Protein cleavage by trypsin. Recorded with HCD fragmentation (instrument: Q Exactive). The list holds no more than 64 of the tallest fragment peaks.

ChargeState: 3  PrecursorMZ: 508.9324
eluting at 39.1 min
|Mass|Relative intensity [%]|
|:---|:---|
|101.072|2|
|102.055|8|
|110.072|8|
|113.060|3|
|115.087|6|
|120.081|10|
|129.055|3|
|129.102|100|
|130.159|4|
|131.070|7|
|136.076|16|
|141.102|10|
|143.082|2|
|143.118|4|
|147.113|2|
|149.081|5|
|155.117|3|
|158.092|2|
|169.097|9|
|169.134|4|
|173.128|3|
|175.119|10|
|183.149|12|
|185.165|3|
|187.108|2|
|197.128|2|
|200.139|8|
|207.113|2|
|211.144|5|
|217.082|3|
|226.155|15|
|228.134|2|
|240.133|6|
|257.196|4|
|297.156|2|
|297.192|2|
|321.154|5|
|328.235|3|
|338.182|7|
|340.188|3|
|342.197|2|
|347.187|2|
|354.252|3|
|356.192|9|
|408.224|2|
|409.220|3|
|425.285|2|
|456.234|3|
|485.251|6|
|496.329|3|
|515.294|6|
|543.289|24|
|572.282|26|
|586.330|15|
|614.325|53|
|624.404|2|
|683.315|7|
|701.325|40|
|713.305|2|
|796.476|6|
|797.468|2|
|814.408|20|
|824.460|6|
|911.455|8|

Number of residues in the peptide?
Residues: 13.

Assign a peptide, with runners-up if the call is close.
GRLSEAPLESFYR
Certainty: very strong

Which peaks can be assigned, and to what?
m/z 102.055: Imm-E
m/z 120.081: Imm-F
m/z 136.076: Imm-Y
m/z 141.102: internal AP-CO
m/z 158.092: y1-NH3
m/z 169.097: internal AP
m/z 175.119: y1
m/z 183.149: internal PL-CO
m/z 211.144: internal PL
m/z 217.082: internal SE
m/z 321.154: y2-NH3
m/z 338.182: y2
m/z 340.188: internal PLE
m/z 347.187: b7-H2O²⁺
m/z 356.192: b7²⁺
m/z 456.234: y7²⁺
m/z 485.251: y3
m/z 515.294: a5
m/z 543.289: b5
m/z 572.282: y4
m/z 586.330: a6
m/z 614.325: b6
m/z 683.315: y5-H2O
m/z 701.325: y5
m/z 814.408: y6
m/z 824.460: b8
m/z 911.455: y7

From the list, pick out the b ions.
b5, b6, b7 and b8.

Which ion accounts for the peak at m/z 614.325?
m/z 614.325 = b6; the first 6 residues (GRLSEA), charge 1+.

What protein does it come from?
UDP-glucose:glycoprotein glucosyltransferase 2 (UGGT2, Q9NYU1), residues 1004 to 1016.

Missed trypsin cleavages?
Total missed: 1 (after R2).